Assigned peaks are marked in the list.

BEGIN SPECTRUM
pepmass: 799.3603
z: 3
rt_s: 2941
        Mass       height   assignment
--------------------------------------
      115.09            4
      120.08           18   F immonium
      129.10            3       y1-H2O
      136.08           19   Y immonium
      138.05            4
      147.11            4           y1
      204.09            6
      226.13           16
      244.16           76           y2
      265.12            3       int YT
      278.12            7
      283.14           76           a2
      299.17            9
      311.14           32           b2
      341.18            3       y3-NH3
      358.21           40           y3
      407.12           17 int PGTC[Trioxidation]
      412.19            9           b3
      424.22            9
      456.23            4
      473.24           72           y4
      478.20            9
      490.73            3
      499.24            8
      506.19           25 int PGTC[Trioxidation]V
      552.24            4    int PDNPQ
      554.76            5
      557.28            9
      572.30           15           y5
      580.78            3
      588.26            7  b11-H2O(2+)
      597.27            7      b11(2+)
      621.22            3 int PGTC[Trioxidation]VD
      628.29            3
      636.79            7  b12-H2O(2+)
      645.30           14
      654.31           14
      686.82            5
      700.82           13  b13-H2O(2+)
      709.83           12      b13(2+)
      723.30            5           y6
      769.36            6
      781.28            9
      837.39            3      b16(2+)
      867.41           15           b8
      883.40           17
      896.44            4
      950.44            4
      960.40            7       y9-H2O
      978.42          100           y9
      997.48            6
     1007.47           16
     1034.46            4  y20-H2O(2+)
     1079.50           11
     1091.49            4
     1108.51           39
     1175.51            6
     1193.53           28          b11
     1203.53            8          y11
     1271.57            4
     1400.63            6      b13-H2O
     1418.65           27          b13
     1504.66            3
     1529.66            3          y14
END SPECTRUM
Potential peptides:
1) FYTGGNARPDNPQPGTC[Trioxidation]VDNPK | probable, 90%
PTMs: trioxidation on C17; Chemical formula: C100H150N30O37S; Bond coverage: 11 of 21; Order not shown by the fragments: F1-Y2, G4-R8, P9-N11, P12-Q13, P14-T16

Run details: Proteolysis: trypsin. The mass spectrometer used for acquisition was LTQ Orbitrap Elite.